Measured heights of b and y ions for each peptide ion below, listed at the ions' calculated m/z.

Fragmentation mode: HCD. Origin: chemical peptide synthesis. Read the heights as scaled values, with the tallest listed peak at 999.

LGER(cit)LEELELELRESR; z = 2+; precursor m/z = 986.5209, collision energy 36
171.113 ... 210 = b2
175.119 ... 330 = y1
262.151 ... 999 = y2
300.155 ... 340 = b3
391.194 ... 220 = y3
457.241 ... 60 = b4
516.278 ... 30 = y8 2+
547.295 ... 30 = y4
572.820 ... 270 = y9 2+
637.341 ... 290 = y10 2+
660.379 ... 430 = y5
701.862 ... 100 = y11 2+
758.404 ... 460 = y12 2+
789.421 ... 80 = y6
836.947 ... 30 = y13 2+
902.505 ... 270 = y7
1031.548 ... 100 = y8
1144.632 ... 170 = y9
1273.675 ... 160 = y10
1402.717 ... 140 = y11
1515.801 ... 80 = y12

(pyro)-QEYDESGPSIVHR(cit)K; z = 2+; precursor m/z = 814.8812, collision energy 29
147.113 ... 440 = y1
304.198 ... 420 = y2
404.145 ... 290 = b3
419.251 ... 70 = y7 2+
441.257 ... 729 = y3
447.761 ... 60 = y8 2+
491.277 ... 210 = y9 2+
519.172 ... 999 = b4
540.325 ... 470 = y4
555.799 ... 320 = y10 2+
613.312 ... 200 = y11 2+
648.215 ... 450 = b5
653.409 ... 150 = y5
694.844 ... 130 = y12 2+
735.247 ... 210 = b6
740.441 ... 60 = y6
792.268 ... 90 = b7
837.494 ... 669 = y7
894.516 ... 979 = y8
981.548 ... 989 = y9
1110.590 ... 170 = y10
1325.564 ... 130 = b12

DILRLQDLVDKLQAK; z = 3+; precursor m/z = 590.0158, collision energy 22
147.113 ... 60 = y1
218.150 ... 50 = y2
229.118 ... 110 = b2
294.197 ... 220 = y5 2+
346.208 ... 20 = y3
351.711 ... 90 = y6 2+
370.227 ... 10 = b6 2+
401.245 ... 100 = y7 2+
427.740 ... 70 = b7 2+
457.787 ... 999 = y8 2+
459.293 ... 90 = y4
484.282 ... 150 = b8 2+
498.303 ... 10 = b4
515.301 ... 40 = y9 2+
533.816 ... 110 = b9 2+
587.388 ... 60 = y5
591.330 ... 50 = b10 2+
655.377 ... 20 = b11 2+
702.414 ... 330 = y6
711.919 ... 20 = b12 2+
713.922 ... 20 = y12 2+
739.446 ... 20 = b6
770.464 ... 270 = y13 2+
775.949 ... 70 = b13 2+
801.483 ... 180 = y7
811.467 ... 120 = b14 2+
854.473 ... 529 = b7
967.557 ... 160 = b8
1029.594 ... 20 = y9
1066.625 ... 60 = b9
1181.652 ... 100 = b10

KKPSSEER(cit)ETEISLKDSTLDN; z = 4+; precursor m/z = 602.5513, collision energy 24
129.102 ... 40 = b2 2+
133.061 ... 759 = y1
248.088 ... 420 = y2
472.246 ... 30 = b8 2+
536.767 ... 100 = b9 2+
587.291 ... 50 = b10 2+
651.812 ... 450 = b11 2+
683.011 ... 100 = b18 3+
708.354 ... 250 = b12 2+
720.706 ... 170 = b19 3+
751.870 ... 100 = b13 2+
759.048 ... 999 = b20 3+
808.412 ... 50 = b14 2+
929.973 ... 40 = b16 2+
992.490 ... 50 = y9
1024.013 ... 240 = b18 2+

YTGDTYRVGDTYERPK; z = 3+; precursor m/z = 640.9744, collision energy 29
265.118 ... 110 = b2
397.214 ... 20 = y6 2+
610.823 ... 20 = y10 2+
692.354 ... 60 = y11 2+
742.878 ... 150 = y12 2+
793.420 ... 40 = y6
800.392 ... 80 = y13 2+
828.902 ... 999 = y14 2+
879.426 ... 500 = y15 2+

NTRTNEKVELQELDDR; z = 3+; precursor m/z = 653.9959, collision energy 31
175.119 ... 320 = y1
216.098 ... 50 = b2
290.146 ... 999 = y2
372.199 ... 60 = b3
388.183 ... 10 = y6 2+
405.173 ... 120 = y3
422.717 ... 150 = b7 2+
444.725 ... 40 = y7 2+
472.251 ... 669 = b8 2+
473.247 ... 80 = b4
518.257 ... 290 = y4
536.773 ... 440 = b9 2+
558.780 ... 30 = y9 2+
587.290 ... 120 = b5
593.315 ... 240 = b10 2+
622.828 ... 50 = y10 2+
647.299 ... 599 = y5
657.344 ... 100 = b11 2+
716.332 ... 569 = b6
721.865 ... 90 = b12 2+
775.358 ... 719 = y6
778.407 ... 40 = b13 2+
794.894 ... 30 = y13 2+
835.921 ... 569 = b14 2+
844.427 ... 360 = b7
888.442 ... 599 = y7
893.434 ... 120 = b15 2+
943.496 ... 140 = b8
1017.485 ... 679 = y8
1072.538 ... 110 = b9
1116.553 ... 250 = y9
1185.622 ... 60 = b10

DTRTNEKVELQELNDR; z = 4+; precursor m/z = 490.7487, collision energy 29
175.119 ... 200 = y1
217.082 ... 30 = b2
259.140 ... 40 = y4 2+
290.146 ... 140 = y2
359.162 ... 10 = b6 2+
373.183 ... 40 = b3
404.189 ... 999 = y3
415.226 ... 10 = y10 3+
423.209 ... 20 = b7 2+
472.743 ... 90 = b8 2+
474.231 ... 10 = b4
517.273 ... 699 = y4
537.265 ... 529 = b9 2+
588.274 ... 50 = b5
593.807 ... 500 = b10 2+
646.315 ... 699 = y5
657.836 ... 140 = b11 2+
717.316 ... 220 = b6
722.357 ... 200 = b12 2+
774.374 ... 20 = y6
845.411 ... 70 = b7
944.480 ... 40 = b8
1073.522 ... 40 = b9

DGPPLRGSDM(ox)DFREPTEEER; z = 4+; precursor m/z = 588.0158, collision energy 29
173.056 ... 50 = b2
175.119 ... 20 = y1
270.108 ... 30 = b3
304.162 ... 50 = y2
433.204 ... 20 = y3
523.249 ... 10 = y8 2+
562.247 ... 20 = y4
596.783 ... 310 = y9 2+
623.939 ... 30 = y15 3+
654.297 ... 50 = y10 2+
661.634 ... 80 = y16 3+
693.985 ... 999 = y17 3+
726.336 ... 240 = y18 3+
727.814 ... 50 = y11 2+
760.347 ... 20 = y6
857.355 ... 20 = y14 2+
889.390 ... 50 = y7

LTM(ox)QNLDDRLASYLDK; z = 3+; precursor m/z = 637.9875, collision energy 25
147.113 ... 50 = y1
215.139 ... 240 = b2
262.140 ... 40 = y2
362.174 ... 30 = b3
483.274 ... 50 = y8 2+
490.233 ... 30 = b4
540.788 ... 470 = y9 2+
598.301 ... 110 = y10 2+
604.276 ... 40 = b5
625.319 ... 40 = y5
644.322 ... 30 = b11 2+
654.843 ... 90 = y11 2+
696.356 ... 30 = y6
711.865 ... 260 = y12 2+
717.360 ... 20 = b6
775.894 ... 460 = y13 2+
832.387 ... 60 = b7
849.412 ... 999 = y14 2+
883.425 ... 30 = b15 2+
899.936 ... 360 = y15 2+

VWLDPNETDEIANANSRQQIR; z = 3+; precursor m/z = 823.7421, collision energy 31
286.155 ... 310 = b2
399.239 ... 20 = b3
514.266 ... 30 = b4
579.310 ... 30 = y10 2+
635.852 ... 20 = y11 2+
700.374 ... 90 = y12 2+
757.887 ... 30 = y13 2+
808.411 ... 70 = y14 2+
872.932 ... 30 = y15 2+
929.954 ... 40 = y16 2+
978.480 ... 999 = y17 2+
1027.482 ... 30 = b18 2+
1035.994 ... 290 = y18 2+
1092.536 ... 340 = y19 2+
1185.575 ... 20 = y20 2+